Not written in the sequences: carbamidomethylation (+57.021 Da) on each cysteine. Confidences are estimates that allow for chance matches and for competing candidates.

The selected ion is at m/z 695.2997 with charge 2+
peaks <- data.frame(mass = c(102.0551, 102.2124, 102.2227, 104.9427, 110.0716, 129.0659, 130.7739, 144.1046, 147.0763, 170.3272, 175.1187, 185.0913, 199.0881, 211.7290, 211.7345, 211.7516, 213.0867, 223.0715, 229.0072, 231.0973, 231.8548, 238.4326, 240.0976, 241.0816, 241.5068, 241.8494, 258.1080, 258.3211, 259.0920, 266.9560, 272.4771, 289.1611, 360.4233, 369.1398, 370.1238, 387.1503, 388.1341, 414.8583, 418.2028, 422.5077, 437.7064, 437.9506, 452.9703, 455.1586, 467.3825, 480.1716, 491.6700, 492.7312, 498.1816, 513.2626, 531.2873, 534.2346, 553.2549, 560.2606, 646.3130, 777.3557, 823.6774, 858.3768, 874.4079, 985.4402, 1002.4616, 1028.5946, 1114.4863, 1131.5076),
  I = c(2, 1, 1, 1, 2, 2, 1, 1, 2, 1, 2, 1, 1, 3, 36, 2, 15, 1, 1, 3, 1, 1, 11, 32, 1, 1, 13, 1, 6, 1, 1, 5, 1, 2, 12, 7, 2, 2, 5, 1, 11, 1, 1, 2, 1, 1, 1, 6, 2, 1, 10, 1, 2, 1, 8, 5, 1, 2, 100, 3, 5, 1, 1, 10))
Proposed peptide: [Acetyl]-SEEQPMDLENR
How sure: 99%
PTMs: acetylation on the N-terminus
Molecular formula: C55H88N16O24S
Share of listed intensity explained: 71%
Protein's organism: Homo sapiens
Precursor neutral mass: 1388.585 Da
Residues the ladder does not order: S1-E2
Assignments:
mz,ion
102.0551,a(1)
175.1187,y(1)
231.0973,a(2)
240.0976,internal EQ-H2O
241.0816,b(2)-H2O
258.1080,internal EQ
259.0920,b(2)
289.1611,y(2)
369.1398,internal EEQ-H2O
370.1238,b(3)-H2O
387.1503,internal EEQ
388.1341,b(3)
418.2028,y(3)
437.7064,y(7)++
492.7312,y(8)-H2O++
498.1816,b(4)-H2O
531.2873,y(4)
646.3130,y(5)
777.3557,y(6)
874.4079,y(7)
985.4402,y(8)-NH3
1002.4616,y(8)
1114.4863,y(9)-NH3
1131.5076,y(9)

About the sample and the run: Source organism: Homo sapiens. Sample details: strain: U2OS; material: cells; extract: SUMO-modified peptides enriched; method: Q Exactive HF, fractionated; fraction: fraction 0. Proteolytic enzyme: trypsin. Peptide fragmentation: HCD.